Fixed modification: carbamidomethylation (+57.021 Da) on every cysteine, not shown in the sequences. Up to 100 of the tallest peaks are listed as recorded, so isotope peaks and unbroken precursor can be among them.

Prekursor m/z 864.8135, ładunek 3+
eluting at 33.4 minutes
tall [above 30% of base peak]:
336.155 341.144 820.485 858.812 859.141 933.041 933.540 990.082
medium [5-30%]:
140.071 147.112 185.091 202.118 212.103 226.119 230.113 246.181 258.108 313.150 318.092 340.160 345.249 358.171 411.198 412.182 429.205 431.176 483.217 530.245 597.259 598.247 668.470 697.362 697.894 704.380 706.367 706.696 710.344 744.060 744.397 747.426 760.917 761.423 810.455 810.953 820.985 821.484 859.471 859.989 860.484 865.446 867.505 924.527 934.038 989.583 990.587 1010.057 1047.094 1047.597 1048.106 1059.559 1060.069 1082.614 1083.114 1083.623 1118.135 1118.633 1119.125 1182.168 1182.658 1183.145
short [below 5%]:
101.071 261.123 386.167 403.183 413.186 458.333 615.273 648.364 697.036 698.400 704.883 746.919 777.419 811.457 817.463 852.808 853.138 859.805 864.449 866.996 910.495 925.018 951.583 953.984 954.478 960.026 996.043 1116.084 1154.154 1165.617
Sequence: QTGAAADIPQPAVRHQGPEPLLVVK (99%)
PTMs: none
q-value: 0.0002
Order not fixed by the main ion series: Q1-T2, G3-A4, P9-Q10, P11-Q16, G17-E19, P20-L21
Ion assignments: 147.112 = y1+; 246.181 = y2+; 345.249 = y3+; 458.333 = y4+; 668.470 = y6+; 951.583 = y9+; 820.485 = y15++; 933.041 = y17++; 989.583 = y18++; 1047.094 = y19++; 1082.614 = y20++; 1118.135 = y21++; 1182.168 = y23++; 230.113 = b2+; 358.171 = b4+; 429.205 = b5+; 615.273 = b7+; 924.527 = y17-NH3++; 212.103 = b2-H2O+; 340.160 = b4-H2O+; 341.144 = b4-NH3+; 411.198 = b5-H2O+; 412.182 = b5-NH3+; 483.217 = b6-NH3+; 597.259 = b7-H2O+; 598.247 = b7-NH3+; 710.344 = b8-H2O+; 953.984 = b19-H2O++; 1165.617 = b23-NH3++; 101.071 = a1+; 202.118 = a2+; 858.812 = precursor-H2O+++; 226.119 = internal-PQ; 258.108 = internal-AAD; 413.186 = b5-NH3+ isotope; 820.985 = y15++ isotope; 821.484 = y15++ 2nd isotope; 859.141 = precursor-H2O+++ isotope; 859.471 = precursor-H2O+++ 2nd isotope; 859.805 = precursor-H2O+++ 3rd isotope; 925.018 = y17-NH3++ isotope; 933.540 = y17++ isotope; 934.038 = y17++ 2nd isotope; 954.478 = b19-H2O++ isotope; 990.082 = y18++ isotope; 990.587 = y18++ 2nd isotope; 1047.597 = y19++ isotope; 1048.106 = y19++ 2nd isotope; 1083.114 = y20++ isotope; 1083.623 = y20++ 2nd isotope; 1118.633 = y21++ isotope; 1119.125 = y21++ 2nd isotope; 1182.658 = y23++ isotope; 1183.145 = y23++ 2nd isotope

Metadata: The fragmentation method was HCD, and the measurements were made on Orbitrap Fusion ETD. The sample consists of synthetic peptides.